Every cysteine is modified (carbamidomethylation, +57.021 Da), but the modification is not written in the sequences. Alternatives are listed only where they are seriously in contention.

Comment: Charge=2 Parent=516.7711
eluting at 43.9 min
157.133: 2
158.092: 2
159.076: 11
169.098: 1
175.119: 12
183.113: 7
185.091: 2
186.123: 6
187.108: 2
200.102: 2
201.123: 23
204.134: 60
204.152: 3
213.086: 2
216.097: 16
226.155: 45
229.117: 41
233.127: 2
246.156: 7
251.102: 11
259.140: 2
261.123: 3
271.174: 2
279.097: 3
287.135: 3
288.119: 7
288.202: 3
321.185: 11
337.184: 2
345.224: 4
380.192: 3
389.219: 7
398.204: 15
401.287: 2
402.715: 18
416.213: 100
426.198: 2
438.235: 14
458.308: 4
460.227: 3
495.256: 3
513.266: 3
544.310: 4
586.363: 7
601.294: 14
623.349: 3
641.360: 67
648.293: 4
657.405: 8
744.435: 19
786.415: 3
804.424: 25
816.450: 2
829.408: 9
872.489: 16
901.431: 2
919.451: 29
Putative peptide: IDYPKPDGK
Confidence: confident
Molecular formula: C47H73N11O15; Bonds covered: 6 of 8; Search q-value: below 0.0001; Residues whose order the peaks leave open: P6-D7, G8-K9
Labelled peaks:
mz,ion
416.213,y_4
641.360,y_6
204.134,y_2
226.155,int PK
229.117,b_2
919.451,y_8
804.424,y_7
201.123,a_2
402.715,y_7^2
398.204,y_4-H2O
438.235,int PKPD
251.102,int DY-CO
321.185,y_6^2
829.408,b_7
389.219,int YPK
186.123,y_2-H2O
544.310,y_5
261.123,int YP
495.256,int PKPDG
786.415,y_7-H2O
460.227,y_8^2
623.349,y_6-H2O
279.097,int DY
233.127,int YP-CO
213.086,int PD
187.108,y_2-NH3
185.091,int PD-CO
Another precursor seems to contribute: SAGASAQLVAR/2 at m/z 515.79, with b_2 159.076, y_1 175.119, b_3 216.097, y_2 246.156, b_4 287.135, y_3 345.224, y_4 458.308, y_5 586.363, y_6 657.405, y_7 744.435, y_9 872.489

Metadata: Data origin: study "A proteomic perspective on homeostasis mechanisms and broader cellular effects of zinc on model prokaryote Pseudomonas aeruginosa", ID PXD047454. In terms of species, the sample is from Pseudomonas aeruginosa PAO1. Sample details: material: cells; medium: M9 minimal medium; time: 16 h (mid-log phase). Protease: trypsin. Acquisition instrument: Q Exactive.